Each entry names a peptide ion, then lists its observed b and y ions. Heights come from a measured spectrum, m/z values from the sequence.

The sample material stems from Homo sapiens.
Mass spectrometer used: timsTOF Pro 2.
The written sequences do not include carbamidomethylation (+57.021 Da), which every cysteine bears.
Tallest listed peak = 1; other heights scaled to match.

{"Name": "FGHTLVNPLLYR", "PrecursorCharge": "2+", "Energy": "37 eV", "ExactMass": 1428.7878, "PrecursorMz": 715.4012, "moz": [338.182,342.156,443.204,451.266,556.288,655.356,661.403,769.399,775.446,874.515,979.536,987.599,1088.646,1225.705], "intensity": [0.102,0.568,1.000,0.542,0.898,0.331,0.585,0.458,0.195,0.195,0.085,0.212,0.271,0.186], "ion": ["y2","b3","b4","y3","b5","b6","y5","b7","y6","y7","b9","y8","y9","y10"]}

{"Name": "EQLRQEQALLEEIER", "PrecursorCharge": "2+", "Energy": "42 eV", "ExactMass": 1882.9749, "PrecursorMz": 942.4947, "moz": [304.162,417.246,527.294,546.288,912.453,972.536,1209.659,1338.701], "intensity": [1.000,0.461,0.192,0.500,0.481,0.423,0.692,0.846], "ion": ["y2","y3","b4","y4","b7","y8","b10","b11"]}

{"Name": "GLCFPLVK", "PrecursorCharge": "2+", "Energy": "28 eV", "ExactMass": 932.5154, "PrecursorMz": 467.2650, "moz": [246.181,359.265,456.318,575.265,603.386,763.417], "intensity": [0.308,0.134,1.000,0.058,0.372,0.343], "ion": ["y2","y3","y4","b5","y5","y6"]}

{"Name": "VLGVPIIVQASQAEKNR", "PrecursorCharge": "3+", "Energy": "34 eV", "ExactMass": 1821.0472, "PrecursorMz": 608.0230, "moz": [213.160,270.181,289.162,417.257,452.236,466.302,516.265,546.299,565.799,617.337,622.341,678.883,727.410,745.395,832.427,903.464,1031.523,1130.591,1243.675,1356.759], "intensity": [0.577,0.859,0.564,0.141,1.000,0.141,0.141,0.141,0.615,0.859,0.141,0.564,0.564,0.154,0.474,0.641,0.205,0.667,0.333,0.295], "ion": ["b2","b3","y2","y3","y8^2","b5","y9^2","y4","y10^2","y5","y11^2","y12^2","y13^2","y6","y7","y8","y9","y10","y11","y12"]}

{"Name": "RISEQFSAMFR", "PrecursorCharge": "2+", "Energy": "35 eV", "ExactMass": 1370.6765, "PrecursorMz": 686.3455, "moz": [270.192,357.224,486.267,524.265,614.326,761.394,848.426,886.424,919.463,1050.504,1102.499,1197.572,1215.583], "intensity": [0.648,0.541,0.729,0.838,0.703,0.270,0.729,0.648,0.297,0.648,0.297,1.000,0.297], "ion": ["b2","b3","b4","y4","b5","b6","b7","y7","b8","b9","y9","b10","y10"]}